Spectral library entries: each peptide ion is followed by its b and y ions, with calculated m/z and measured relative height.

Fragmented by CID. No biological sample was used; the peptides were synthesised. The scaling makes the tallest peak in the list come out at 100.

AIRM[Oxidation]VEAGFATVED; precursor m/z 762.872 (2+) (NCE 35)
[
- 263.087: 9 [y2]
- 341.230: 6 [b3]
- 362.156: 10 [y3]
- 463.203: 13 [y4]
- 488.265: 4 [b4]
- 496.255: 4 [b9++]
- 531.774: 14 [b10++]
- 534.241: 23 [y5]
- 582.298: 38 [b11++]
- 587.333: 29 [b5]
- 631.832: 20 [b12++]
- 670.811: 9 [y12++]
- 681.309: 10 [y6]
- 696.353: 100 [b13++]
- 716.376: 35 [b6]
- 727.353: 4 [y13++]
- 738.330: 19 [y7]
- 787.413: 26 [b7]
- 809.368: 23 [y8]
- 844.435: 12 [b8]
- 938.410: 12 [y9]
- 991.503: 46 [b9]
- 1037.479: 4 [y10]
- 1062.540: 48 [b10]
- 1163.588: 36 [b11]
- 1184.514: 4 [y11]
- 1262.656: 49 [b12]
]

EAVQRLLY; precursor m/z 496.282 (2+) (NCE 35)
[
- 182.081: 100 [y1]
- 201.087: 12 [b2]
- 295.165: 38 [y2]
- 300.155: 6 [b3]
- 346.708: 3 [y5++]
- 349.203: 13 [b6++]
- 396.242: 58 [y6++]
- 405.745: 88 [b7++]
- 408.249: 6 [y3]
- 428.214: 4 [b4]
- 431.761: 4 [y7++]
- 564.350: 32 [y4]
- 584.315: 6 [b5]
- 692.409: 33 [y5]
- 697.399: 30 [b6]
- 791.477: 17 [y6]
- 810.483: 83 [b7]
]

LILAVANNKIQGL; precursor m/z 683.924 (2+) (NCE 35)
[
- 227.175: 5 [b2]
- 317.182: 20 [y3]
- 340.259: 8 [b3]
- 411.297: 15 [b4]
- 429.246: 23 [y8++]
- 430.266: 10 [y4]
- 469.295: 13 [b9++]
- 478.780: 3 [y9++]
- 510.365: 33 [b5]
- 514.298: 5 [y10++]
- 525.837: 21 [b10++]
- 558.361: 8 [y5]
- 570.840: 28 [y11++]
- 581.402: 44 [b6]
- 589.866: 100 [b11++]
- 618.377: 23 [b12++]
- 627.382: 16 [y12++]
- 672.404: 8 [y6]
- 695.445: 7 [b7]
- 786.447: 31 [y7]
- 809.488: 7 [b8]
- 857.484: 41 [y8]
- 937.583: 28 [b9]
- 956.552: 16 [y9]
- 1027.589: 11 [y10]
- 1050.667: 87 [b10]
- 1140.674: 5 [y11]
- 1178.726: 11 [b11]
]

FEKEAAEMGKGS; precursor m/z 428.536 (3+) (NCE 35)
[
- 163.071: 4 [y2]
- 203.110: 5 [b3++]
- 240.118: 18 [y5++]
- 277.118: 23 [b2]
- 291.166: 4 [y3]
- 303.150: 6 [b5++]
- 304.639: 8 [y6++]
- 338.669: 50 [b6++]
- 340.158: 8 [y7++]
- 348.188: 87 [y4]
- 375.676: 12 [y8++]
- 403.190: 68 [b7++]
- 405.213: 11 [b3]
- 440.197: 2 [y9++]
- 468.710: 24 [b8++]
- 479.228: 88 [y5]
- 497.221: 1 [b9++]
- 504.245: 100 [y10++]
- 534.256: 5 [b4]
- 561.268: 4 [b10++]
- 568.766: 16 [y11++]
- 589.779: 28 [b11++]
- 605.293: 17 [b5]
- 608.271: 32 [y6]
- 676.330: 28 [b6]
- 679.308: 3 [y7]
- 750.345: 1 [y8]
- 805.373: 23 [b7]
]

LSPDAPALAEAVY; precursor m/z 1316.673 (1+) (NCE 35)
[
- 652.330: 11 [b7]
- 765.414: 13 [b8]
- 833.440: 11 [y8]
- 836.451: 21 [b9]
- 904.477: 5 [y9]
- 965.494: 14 [b10]
- 1019.504: 1 [y10]
- 1036.531: 34 [b11]
- 1116.557: 44 [y11]
- 1135.599: 100 [b12]
]

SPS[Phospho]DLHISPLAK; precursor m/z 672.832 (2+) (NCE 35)
[
- 218.150: 2 [y2]
- 314.705: 1 [y6++]
- 352.090: 2 [b3]
- 383.235: 8 [y7++]
- 428.287: 13 [y4]
- 439.777: 7 [y8++]
- 459.192: 2 [b8++]
- 467.117: 5 [b4]
- 497.290: 13 [y9++]
- 515.319: 24 [y5]
- 564.260: 1 [b10++]
- 580.201: 20 [b5]
- 580.789: 100 [y10++]
- 599.779: 4 [b11++]
- 628.403: 18 [y6]
- 629.316: 18 [y11++]
- 717.260: 5 [b6]
- 765.462: 10 [y7]
- 830.344: 7 [b7]
- 878.546: 6 [y8]
- 917.376: 4 [b8]
- 993.573: 11 [y9]
- 1014.429: 1 [b9]
- 1127.513: 2 [b10]
- 1160.571: 1 [y10]
- 1198.550: 6 [b11]
]

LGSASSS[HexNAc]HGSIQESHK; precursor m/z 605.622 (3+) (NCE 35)
[
- 186.106: 7 [y3++]
- 537.739: 100 [b10++]
- 594.281: 1 [b11++]
- 628.305: 1 [y5]
- 700.326: 2 [y11++]
- 722.831: 1 [b13++]
- 743.842: 7 [y12++]
- 779.361: 5 [y13++]
- 822.877: 6 [y14++]
- 851.387: 7 [y15++]
]

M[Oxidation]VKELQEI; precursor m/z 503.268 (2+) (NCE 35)
[
- 247.111: 5 [b2]
- 261.145: 16 [y2]
- 373.199: 14 [b6++]
- 375.206: 3 [b3]
- 389.203: 5 [y3]
- 429.750: 19 [y7++]
- 437.721: 100 [b7++]
- 617.333: 10 [b5]
- 631.330: 2 [y5]
- 745.391: 53 [b6]
- 759.425: 10 [y6]
- 858.493: 1 [y7]
- 874.434: 26 [b7]
]